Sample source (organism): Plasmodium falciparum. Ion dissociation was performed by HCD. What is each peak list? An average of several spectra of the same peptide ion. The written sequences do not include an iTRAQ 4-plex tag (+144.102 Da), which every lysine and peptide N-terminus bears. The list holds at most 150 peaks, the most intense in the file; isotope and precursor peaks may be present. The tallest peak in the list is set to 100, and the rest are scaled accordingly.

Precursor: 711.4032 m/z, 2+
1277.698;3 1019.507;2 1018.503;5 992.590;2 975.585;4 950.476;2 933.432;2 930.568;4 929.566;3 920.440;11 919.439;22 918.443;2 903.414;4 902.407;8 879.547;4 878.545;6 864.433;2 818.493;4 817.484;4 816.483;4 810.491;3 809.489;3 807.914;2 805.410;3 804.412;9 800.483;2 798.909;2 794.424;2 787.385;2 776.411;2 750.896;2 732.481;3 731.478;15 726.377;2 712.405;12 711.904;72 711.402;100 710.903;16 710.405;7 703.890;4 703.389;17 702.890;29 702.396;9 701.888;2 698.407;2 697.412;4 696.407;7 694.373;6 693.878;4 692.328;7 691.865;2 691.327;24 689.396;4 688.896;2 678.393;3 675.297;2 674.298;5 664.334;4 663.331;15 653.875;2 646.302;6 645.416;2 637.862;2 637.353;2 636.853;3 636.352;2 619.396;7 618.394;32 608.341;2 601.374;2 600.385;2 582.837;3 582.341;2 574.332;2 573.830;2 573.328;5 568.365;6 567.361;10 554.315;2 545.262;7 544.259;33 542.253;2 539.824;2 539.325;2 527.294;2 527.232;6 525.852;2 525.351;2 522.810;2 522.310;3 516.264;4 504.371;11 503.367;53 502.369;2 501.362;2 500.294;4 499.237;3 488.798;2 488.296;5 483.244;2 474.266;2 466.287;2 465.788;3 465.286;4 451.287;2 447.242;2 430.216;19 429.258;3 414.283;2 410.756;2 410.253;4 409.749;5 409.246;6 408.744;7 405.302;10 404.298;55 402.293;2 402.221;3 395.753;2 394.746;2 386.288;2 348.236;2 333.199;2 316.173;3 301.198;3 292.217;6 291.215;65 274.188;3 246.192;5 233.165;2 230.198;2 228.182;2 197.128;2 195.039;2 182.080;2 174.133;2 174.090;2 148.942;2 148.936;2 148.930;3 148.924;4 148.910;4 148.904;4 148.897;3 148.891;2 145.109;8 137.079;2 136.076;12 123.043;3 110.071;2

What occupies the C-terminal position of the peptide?
Lysine, i.e. K.

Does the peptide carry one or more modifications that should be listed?
No, none.

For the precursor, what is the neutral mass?
(m/z − 1.00728) × 2 = 1420.792 Da.

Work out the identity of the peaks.
145.109 whole tag | 174.133 a1 | 274.188 y1-NH3 | 291.215 y1 | 292.217 y1 iso1 | 316.173 b2 | 386.288 y2-H2O | 402.221 a3 | 404.298 y2 | 405.302 y2 iso1 | 430.216 b3 | 503.367 y3 | 504.371 y3 iso1 | 516.264 a4 | 527.232 b4-NH3 | 544.259 b4 | 545.262 b4 iso1 | 600.385 y4-H2O | 618.394 y4 | 619.396 y4 iso1 | 663.331 a5 | 664.334 a5 iso1 | 674.298 b5-NH3 | 675.297 b5-NH3 iso1 | 691.327 b5 | 692.328 b5 iso1 | 702.396 p-H2O++ | 702.890 p-NH3++ | 703.389 p-NH3++ iso1 | 703.890 p-NH3++ iso2 | 711.402 p++ | 711.904 p++ iso1 | 712.405 p++ iso2 | 731.478 y5 | 732.481 y5 iso1 | 776.411 a6 | 787.385 b6-NH3 | 804.412 b6 | 805.410 b6 iso1 | 878.545 y6 | 879.547 y6 iso1 | 902.407 b7-NH3 | 903.414 b7-NH3 iso1 | 919.439 b7 | 920.440 b7 iso1 | 992.590 y7 | 1018.503 b8 | 1019.507 b8 iso1

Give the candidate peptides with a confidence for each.
GNNNFIDVLK, probability 99%

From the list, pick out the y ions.
y1, y2, y3, y4, y5, y6 and y7.

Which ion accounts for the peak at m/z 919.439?
m/z 919.439 represents b7, namely the first 7 residues (GNNNFID), charge 1+.